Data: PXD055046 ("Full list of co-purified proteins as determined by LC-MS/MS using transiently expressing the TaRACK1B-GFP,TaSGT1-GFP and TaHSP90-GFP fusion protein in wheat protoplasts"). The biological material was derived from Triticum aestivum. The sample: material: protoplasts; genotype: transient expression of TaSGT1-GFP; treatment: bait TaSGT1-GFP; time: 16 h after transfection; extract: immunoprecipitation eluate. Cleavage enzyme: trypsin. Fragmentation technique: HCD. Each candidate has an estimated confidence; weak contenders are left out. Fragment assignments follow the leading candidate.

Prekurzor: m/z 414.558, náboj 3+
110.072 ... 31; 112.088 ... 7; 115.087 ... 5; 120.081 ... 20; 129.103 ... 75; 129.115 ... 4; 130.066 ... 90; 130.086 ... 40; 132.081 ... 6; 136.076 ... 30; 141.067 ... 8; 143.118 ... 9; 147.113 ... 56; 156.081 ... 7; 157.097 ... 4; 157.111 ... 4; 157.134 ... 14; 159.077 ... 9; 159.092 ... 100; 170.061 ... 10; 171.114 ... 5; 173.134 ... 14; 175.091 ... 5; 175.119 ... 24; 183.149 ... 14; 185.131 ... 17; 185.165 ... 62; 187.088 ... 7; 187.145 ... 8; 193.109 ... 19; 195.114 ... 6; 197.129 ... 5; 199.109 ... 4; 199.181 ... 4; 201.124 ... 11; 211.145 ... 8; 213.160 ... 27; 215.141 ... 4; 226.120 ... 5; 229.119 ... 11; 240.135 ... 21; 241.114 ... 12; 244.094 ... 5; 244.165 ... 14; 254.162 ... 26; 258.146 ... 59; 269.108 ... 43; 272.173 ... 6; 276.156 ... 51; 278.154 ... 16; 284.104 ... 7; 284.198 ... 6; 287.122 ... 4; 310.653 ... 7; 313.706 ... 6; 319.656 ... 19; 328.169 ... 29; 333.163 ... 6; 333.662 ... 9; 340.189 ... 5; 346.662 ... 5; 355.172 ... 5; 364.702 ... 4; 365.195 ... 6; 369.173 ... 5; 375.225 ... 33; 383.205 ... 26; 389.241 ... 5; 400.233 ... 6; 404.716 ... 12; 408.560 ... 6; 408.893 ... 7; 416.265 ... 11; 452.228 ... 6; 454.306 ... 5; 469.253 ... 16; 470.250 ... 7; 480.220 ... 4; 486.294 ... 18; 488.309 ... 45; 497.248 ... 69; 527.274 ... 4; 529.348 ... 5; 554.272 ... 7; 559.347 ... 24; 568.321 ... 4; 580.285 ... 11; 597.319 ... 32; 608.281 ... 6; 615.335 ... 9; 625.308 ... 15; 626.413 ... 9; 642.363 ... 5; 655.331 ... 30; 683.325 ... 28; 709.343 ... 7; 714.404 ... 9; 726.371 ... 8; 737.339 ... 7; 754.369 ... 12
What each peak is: y1 = 147.113, y2 = 276.156, y3 = 375.225, y4 = 488.309, y5 = 559.347, b2 = 254.162, b3 = 383.205, b4 = 497.248, b5 = 683.325, b6 = 754.369, y1-H2O = 129.103, y1-NH3 = 130.086, y2-H2O = 258.146, y6-NH3++ = 364.702, b3-H2O = 365.195, b4-NH3 = 480.220, b5-H2O++ = 333.163, b6-NH3 = 737.339, b6-NH3++ = 369.173, a1 = 129.115, a4 = 469.253, a5 = 655.331, a6 = 726.371, parent-H2O+++ = 408.560, int AL-CO = 157.134, int AL = 185.131, int LV-CO = 185.165, int VE-CO = 201.124, int LV = 213.160, int VE = 229.119, int EN = 244.094, int ALV = 284.198, imm. R-NH3 = 112.088, imm. W = 159.092, parent-H2O+++ M+1 = 408.893
Best match: RPENWALVEK (99%)
Calculated mass: 1240.6564 Da
Matched intensity: 54%
Bond coverage: 8 of 9
Protein match: Adenosine kinase (LOC123127722, A0A3B6NQW1)
Organism: Triticum aestivum
Residues whose order the peaks leave open: R1-P2